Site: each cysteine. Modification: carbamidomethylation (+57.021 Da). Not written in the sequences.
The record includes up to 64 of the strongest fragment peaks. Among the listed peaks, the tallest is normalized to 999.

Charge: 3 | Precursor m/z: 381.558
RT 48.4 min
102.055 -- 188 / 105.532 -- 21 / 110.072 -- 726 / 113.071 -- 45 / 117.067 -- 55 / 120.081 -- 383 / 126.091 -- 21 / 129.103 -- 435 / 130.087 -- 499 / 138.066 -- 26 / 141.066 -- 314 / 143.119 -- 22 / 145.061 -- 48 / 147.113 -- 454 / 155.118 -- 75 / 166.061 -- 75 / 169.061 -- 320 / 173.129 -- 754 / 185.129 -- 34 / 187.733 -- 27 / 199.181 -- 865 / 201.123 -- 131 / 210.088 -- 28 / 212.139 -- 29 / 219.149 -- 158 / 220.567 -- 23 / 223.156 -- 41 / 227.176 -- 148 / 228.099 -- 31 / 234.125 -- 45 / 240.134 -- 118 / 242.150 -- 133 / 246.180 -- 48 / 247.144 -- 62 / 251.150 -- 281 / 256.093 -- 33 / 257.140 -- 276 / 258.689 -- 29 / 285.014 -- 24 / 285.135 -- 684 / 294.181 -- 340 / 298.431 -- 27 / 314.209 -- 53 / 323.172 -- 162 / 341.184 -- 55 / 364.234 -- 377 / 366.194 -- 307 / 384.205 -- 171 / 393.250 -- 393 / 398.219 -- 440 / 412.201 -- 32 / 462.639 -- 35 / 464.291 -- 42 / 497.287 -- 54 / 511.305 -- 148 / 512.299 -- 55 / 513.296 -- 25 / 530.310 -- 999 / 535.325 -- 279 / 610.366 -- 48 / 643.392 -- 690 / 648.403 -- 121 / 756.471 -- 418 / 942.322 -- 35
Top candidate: EGSLLLHFVK (confidence 99%)
Formula: C54H87N13O14
Cleavages seen: 6 of 9
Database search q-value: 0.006
Protein: DUF306 domain-containing protein (TPE_1464, S6A8J9)
Residues: 161-170
Residues the ladder does not order: E1-L4
Peak assignments:
| m/z | ion |
|---|---|
| 102.06 | a(1) |
| 110.07 | immonium H |
| 117.07 | GS-CO internal |
| 120.08 | immonium F |
| 129.10 | y(1)-H2O |
| 130.09 | y(1)-NH3 |
| 145.06 | GS internal |
| 147.11 | y(1) |
| 169.06 | b(2)-H2O |
| 173.13 | SL-CO internal |
| 199.18 | LL-CO internal |
| 201.12 | SL internal |
| 219.15 | FV-CO internal |
| 223.16 | LH-CO internal |
| 227.18 | LL internal |
| 246.18 | y(2) |
| 247.14 | FV internal |
| 251.15 | LH internal |
| 256.09 | b(3)-H2O |
| 257.14 | y(4)-NH3++ |
| 285.14 | HF internal |
| 314.21 | SLL internal |
| 364.23 | LLH internal |
| 384.21 | HFV internal |
| 393.25 | y(3) |
| 398.22 | LHF internal |
| 497.29 | LHFV internal |
| 511.31 | LLHF internal |
| 512.30 | y(4)-H2O |
| 530.31 | y(4) |
| 643.39 | y(5) |
| 756.47 | y(6) |

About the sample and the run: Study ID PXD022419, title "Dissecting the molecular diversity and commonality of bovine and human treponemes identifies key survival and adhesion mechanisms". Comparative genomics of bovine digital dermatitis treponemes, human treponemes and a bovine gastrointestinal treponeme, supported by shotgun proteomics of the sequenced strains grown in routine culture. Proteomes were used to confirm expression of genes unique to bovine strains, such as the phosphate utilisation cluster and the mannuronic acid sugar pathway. Sample conditions: organism: Treponema pedis; material: cell pellet. The proteins had been digested by trypsin. The spectra were recorded on Q Exactive.